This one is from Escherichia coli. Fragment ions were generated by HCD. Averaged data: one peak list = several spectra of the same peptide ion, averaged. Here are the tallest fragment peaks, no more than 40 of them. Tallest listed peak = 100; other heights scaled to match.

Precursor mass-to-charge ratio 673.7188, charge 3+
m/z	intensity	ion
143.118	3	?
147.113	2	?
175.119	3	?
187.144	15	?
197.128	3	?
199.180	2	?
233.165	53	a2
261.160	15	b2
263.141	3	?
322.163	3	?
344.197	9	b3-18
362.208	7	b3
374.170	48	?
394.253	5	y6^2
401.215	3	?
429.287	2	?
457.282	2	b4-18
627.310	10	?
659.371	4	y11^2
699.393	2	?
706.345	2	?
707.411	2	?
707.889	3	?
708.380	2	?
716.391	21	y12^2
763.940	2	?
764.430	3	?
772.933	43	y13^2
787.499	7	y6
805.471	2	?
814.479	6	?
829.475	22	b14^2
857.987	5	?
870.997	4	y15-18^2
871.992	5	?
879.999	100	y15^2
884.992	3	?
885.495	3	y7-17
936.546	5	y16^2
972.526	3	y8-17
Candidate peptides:
1) FITIINNTLSDIRRLVM, probability 99%
Calculated monoisotopic mass: 2018.1347 Da
From protein: Dihydrolipoyllysine-residue acetyltransferase component of pyruvate dehydrogenase complex (aceF, P06959)
Residues the ladder does not order: N7-D11, I12-R14, L15-M17